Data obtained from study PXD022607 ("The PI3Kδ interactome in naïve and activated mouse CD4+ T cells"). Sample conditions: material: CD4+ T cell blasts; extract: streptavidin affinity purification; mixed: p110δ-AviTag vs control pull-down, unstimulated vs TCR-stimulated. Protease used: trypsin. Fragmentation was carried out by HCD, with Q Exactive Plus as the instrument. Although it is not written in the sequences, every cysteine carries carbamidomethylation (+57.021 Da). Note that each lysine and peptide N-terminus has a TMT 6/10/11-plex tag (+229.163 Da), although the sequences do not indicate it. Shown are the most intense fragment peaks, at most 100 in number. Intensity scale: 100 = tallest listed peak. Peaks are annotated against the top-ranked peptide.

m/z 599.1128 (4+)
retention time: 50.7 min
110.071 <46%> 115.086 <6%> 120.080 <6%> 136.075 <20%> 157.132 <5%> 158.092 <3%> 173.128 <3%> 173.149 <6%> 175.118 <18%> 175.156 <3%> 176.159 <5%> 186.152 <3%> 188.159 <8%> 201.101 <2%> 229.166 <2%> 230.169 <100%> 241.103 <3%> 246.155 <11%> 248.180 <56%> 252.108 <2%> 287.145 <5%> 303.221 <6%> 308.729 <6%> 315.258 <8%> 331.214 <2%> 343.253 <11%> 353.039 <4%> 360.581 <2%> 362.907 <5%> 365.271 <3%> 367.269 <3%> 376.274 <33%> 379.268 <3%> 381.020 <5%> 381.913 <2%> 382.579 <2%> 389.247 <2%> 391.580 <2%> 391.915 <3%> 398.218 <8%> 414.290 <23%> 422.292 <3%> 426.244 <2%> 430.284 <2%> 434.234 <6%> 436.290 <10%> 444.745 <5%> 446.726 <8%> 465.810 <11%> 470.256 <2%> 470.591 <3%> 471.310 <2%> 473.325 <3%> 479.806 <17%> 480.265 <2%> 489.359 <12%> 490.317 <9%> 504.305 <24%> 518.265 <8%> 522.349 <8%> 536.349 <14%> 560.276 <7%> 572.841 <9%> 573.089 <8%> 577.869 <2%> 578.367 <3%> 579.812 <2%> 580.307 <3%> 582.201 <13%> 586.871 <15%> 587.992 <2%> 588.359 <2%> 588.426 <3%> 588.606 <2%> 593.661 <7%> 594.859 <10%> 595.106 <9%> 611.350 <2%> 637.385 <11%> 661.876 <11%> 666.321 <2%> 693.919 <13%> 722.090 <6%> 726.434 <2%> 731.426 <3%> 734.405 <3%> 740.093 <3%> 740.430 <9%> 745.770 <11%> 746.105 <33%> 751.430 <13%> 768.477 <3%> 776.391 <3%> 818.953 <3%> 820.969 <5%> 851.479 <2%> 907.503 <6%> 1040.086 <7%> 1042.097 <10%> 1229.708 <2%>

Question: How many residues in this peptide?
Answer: The peptide is 13 residues long.

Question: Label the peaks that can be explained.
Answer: y1 at 376.274, y2(2+) at 367.269, y4(2+) at 504.305, y6(2+) at 611.350, y7(2+) at 661.876, y10(2+) at 818.953, b3(2+) at 379.268, b4(2+) at 436.290, b5(2+) at 479.806, b6(2+) at 536.349, b7(2+) at 586.871, b9(2+) at 693.919, b7-18(2+) at 577.869, parent-17(4+) at 594.859, whole tag at 230.169, b7-18(2+) iso1 at 578.367, parent-17(4+) iso1 at 595.106

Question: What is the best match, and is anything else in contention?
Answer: GKINSITVDNCKK
Confidence in the match: very high, 99%

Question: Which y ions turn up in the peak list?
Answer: y1, y2, y4, y6, y7 and y10.

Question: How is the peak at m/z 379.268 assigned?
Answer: The ion b3(2+) gives the peak at m/z 379.268; it corresponds to the first 3 residues (GKI), charge 2+.

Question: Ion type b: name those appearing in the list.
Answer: b3, b4, b5, b6, b7 and b9.

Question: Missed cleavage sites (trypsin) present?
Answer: 2 altogether: after K2 and K12.